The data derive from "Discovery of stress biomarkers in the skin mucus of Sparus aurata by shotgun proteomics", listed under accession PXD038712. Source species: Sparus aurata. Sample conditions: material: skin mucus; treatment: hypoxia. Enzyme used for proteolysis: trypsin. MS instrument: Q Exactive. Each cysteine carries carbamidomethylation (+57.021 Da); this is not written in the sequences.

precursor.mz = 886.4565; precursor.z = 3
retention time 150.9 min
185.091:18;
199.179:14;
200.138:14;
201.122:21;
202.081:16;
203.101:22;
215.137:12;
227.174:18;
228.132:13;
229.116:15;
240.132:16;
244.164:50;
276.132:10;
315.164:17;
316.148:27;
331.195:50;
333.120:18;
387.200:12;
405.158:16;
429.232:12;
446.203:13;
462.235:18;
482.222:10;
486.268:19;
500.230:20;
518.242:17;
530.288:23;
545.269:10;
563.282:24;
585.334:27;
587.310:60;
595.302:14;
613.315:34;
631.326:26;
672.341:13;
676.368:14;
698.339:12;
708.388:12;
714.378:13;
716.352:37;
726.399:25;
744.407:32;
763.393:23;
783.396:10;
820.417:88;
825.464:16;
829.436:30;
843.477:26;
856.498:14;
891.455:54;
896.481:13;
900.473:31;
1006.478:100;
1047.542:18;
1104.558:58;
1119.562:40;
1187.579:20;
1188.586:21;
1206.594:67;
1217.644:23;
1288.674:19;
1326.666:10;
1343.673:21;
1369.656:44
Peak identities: 185.091 -> b2-H2O, 199.179 -> int(LL-CO), 200.138 -> int(NL-CO), 201.122 -> int(SL), 202.081 -> int(SN), 203.101 -> b2, 215.137 -> int(LT), 227.174 -> int(LL), 228.132 -> int(NL), 229.116 -> int(DL), 244.164 -> y2, 315.164 -> int(SNL), 316.148 -> int(SDL), 331.195 -> y3, 333.120 -> int(MSN), 405.158 -> b4, 429.232 -> int(SDLL), 446.203 -> int(MSNL), 462.235 -> y4, 500.230 -> b5-H2O, 518.242 -> b5, 545.269 -> y5-H2O, 563.282 -> y5, 613.315 -> b6-H2O, 631.326 -> b6, 676.368 -> y6, 726.399 -> b7-H2O, 744.407 -> b7, 763.393 -> y7, 820.417 -> y8, 825.464 -> b8-H2O, 843.477 -> b8, 891.455 -> y9, 1006.478 -> y10, 1119.562 -> y11, 1188.586 -> y12-H2O, 1206.594 -> y12, 1288.674 -> b12, 1369.656 -> y13
Rank 1: TTSDLLLVMSNLYSLDAGSLTMSPK
ID confidence: 0.90
Modified residues: none; Chemical formula: C115H193N27O40S2; Calculated monoisotopic mass: 2656.3340 Da; Precursor mass error: +5.2 ppm; Share of listed intensity explained: 67%; Cleavages seen: 18 of 24; Neutral mass: 2656.348 Da; Residues whose order the peaks leave open: S3-D4, M9-L12, P24-K25